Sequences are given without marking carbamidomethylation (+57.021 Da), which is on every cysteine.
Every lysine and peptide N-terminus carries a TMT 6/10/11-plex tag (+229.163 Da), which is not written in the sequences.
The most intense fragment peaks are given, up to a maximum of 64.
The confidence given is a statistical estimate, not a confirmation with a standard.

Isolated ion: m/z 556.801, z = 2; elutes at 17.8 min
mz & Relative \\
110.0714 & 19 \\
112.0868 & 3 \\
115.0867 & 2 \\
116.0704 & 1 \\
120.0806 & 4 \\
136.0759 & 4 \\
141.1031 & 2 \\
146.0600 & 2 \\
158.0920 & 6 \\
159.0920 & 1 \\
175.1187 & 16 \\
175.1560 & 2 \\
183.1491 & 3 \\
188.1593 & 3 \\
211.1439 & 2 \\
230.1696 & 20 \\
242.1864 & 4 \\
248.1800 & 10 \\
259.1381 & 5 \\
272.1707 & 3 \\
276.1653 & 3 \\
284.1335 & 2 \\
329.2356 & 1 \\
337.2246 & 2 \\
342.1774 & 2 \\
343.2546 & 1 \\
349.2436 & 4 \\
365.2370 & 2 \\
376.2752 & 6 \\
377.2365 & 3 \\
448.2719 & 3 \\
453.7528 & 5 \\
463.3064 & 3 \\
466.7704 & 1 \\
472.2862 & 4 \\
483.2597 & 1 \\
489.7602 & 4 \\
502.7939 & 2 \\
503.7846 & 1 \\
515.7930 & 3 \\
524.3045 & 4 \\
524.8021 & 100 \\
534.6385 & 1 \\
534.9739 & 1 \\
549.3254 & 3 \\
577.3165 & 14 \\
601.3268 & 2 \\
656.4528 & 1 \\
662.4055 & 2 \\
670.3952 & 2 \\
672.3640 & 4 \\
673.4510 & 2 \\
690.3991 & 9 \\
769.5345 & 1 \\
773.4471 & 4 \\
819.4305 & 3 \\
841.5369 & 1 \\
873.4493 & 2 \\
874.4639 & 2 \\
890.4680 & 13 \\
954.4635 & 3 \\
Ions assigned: imm R-NH3 (112.0868); imm F (120.0806); y1-NH3 (158.0920); y1 (175.1187); tag ion (230.1696); y2-NH3 (259.1381); y2 (276.1653); a1 (349.2436); b1 (377.2365); b2 (448.2719); y4-CH4SO (472.2862); p-CH4SO^2+ (524.8021); a3 (549.3254); b3 (577.3165); y5-CH4SO (601.3268); a4 (662.4055); y6-CH4SO (672.3640); b4 (690.3991); b5-H2O (819.4305)
First choice: FAELM(+15.99)TR
P(correct): 99%
Molecular formula: C46[13C]4H82N11[15N]O14S | Theoretical neutral mass: 1111.5899 Da | Bonds covered: 6 of 6 | Precursor neutral mass: 1111.587 Da

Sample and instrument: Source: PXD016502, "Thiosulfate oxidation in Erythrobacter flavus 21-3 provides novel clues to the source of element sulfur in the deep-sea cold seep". The origin of the sample is Qipengyuania flava. Protein cleavage by trypsin. Mass spectrometer Q Exactive Plus, fragmentation HCD.